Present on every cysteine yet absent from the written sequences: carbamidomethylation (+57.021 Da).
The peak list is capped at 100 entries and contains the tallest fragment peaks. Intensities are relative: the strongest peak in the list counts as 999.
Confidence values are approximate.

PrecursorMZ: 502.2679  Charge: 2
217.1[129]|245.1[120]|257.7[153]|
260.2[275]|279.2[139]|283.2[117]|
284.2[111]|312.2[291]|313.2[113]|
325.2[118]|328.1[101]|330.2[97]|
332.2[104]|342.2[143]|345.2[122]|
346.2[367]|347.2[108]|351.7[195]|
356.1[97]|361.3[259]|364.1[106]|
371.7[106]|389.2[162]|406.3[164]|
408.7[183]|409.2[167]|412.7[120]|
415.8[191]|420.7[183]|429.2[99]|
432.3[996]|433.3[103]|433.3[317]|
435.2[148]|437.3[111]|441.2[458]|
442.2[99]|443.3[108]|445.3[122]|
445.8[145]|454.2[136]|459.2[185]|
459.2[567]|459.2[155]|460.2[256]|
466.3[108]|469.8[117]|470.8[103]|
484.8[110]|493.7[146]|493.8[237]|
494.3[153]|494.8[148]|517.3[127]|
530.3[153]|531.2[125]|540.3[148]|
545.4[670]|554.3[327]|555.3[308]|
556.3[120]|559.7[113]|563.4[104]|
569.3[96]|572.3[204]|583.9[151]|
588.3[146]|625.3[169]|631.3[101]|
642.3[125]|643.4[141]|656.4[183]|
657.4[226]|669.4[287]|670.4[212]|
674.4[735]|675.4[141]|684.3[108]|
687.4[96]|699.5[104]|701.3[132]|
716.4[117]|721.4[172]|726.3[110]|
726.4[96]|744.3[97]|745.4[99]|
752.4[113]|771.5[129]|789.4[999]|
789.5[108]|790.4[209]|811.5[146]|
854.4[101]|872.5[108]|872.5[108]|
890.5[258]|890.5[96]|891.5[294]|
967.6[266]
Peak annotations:
y7: 789.4
y4: 432.3
y6: 674.4
y5: 545.4
b4: 459.2
b4-H2O: 441.2
b5-H2O: 554.3
b3-H2O: 312.2
y2: 260.2
y3: 361.3
y8: 890.5
y6-NH3: 657.4
b5: 572.3
b6-H2O: 625.3
b6: 643.4
y6 isotope: 675.4
y7-H2O: 771.5
b7-H2O: 726.3
b8: 872.5
y4 isotope: 433.3
b8-H2O: 854.4
b4-H2O isotope: 442.2
b3: 330.2
b7: 744.3
Likeliest peptide: [Acetyl]-ATDELATKL
Assignment confidence: almost certain
PTMs: acetylation on the N-terminus; Theoretical neutral mass: 1002.5233 Da; Error: -2.1 ppm; Cleavages seen: 8 of 8; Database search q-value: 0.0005; Source protein: EF-hand domain-containing protein D2 (EFHD2, Q96C19); Protein positions: 2-10; Organism: Homo sapiens; Order not shown by the fragments: none

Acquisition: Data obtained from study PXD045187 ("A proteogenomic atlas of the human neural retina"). The sample was taken from Homo sapiens. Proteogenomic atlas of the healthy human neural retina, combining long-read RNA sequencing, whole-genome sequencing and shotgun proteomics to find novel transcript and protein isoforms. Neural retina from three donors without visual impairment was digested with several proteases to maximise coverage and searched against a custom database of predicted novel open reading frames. Sample details: material: neural retina; clinical group: healthy (no visual impairment). Peptides were produced with chymotrypsin as the protease. MS used: timsTOF Pro 2. The fragment scans are low resolution (about ±0.5 m/z).